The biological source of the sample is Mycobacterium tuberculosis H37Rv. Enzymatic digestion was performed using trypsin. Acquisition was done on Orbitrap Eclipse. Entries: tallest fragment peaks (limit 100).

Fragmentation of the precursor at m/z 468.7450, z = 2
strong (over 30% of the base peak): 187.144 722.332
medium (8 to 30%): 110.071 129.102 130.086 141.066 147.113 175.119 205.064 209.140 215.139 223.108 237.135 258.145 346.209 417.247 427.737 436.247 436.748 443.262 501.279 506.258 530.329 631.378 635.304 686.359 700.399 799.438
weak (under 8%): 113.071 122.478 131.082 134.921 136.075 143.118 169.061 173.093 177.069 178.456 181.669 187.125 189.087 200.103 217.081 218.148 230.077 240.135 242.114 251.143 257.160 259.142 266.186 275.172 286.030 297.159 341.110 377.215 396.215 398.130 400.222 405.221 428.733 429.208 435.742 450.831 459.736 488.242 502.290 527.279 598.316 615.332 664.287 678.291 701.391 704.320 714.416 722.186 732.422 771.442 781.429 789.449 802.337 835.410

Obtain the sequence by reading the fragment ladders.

The precursor ion (m/z 468.7450, charge 2+) has a neutral mass of 935.475 Da.

y ions read from the C-terminal end; the starting point is water plus a proton (19.018):
y1 147.113: +128.095 = K
y2 275.172: +128.059 = Q
y3 346.209: +71.037 = A
y4 417.247: +71.038 = A
y5 530.329: +113.082 = L/I
y6 631.378: +101.049 = T
y7 732.422: +101.044 = T
y8 789.449: +57.027 = G
Subtract the last y ion from the whole peptide (MH+): 147.03 = M(+15.99)

Calculated mass 935.475 Da; matched peptide M(+15.99)GTTLAAQK. The steps do not tell L from I, so the letters chosen there are not shown by the ladders.

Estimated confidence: 0.99
Peaks accounted for: 436.748 precursor-CH4SO(2+), 129.102 y1-H2O, 417.247 y4, 631.378 y6, 205.064 b2, 147.113 y1, 130.086 y1-NH3, 346.209 y3, 141.066 b2-CH4SO, 530.329 y5, 258.145 y2-NH3, 789.449 y8, 459.736 precursor-H2O(2+), 275.172 y2, 714.416 y7-H2O, 598.316 b7-CH4SO, 257.160 y2-H2O, 177.069 a2, 732.422 y7, 400.222 y4-NH3, 242.114 b3-CH4SO, 771.442 y8-H2O
Probably co-isolated: TLSEETTR, charge 2, m/z 468.74; its peaks: 175.119 y1, 215.139 b2, 377.215 y3, 506.258 y4, 635.304 y5, 722.332 y6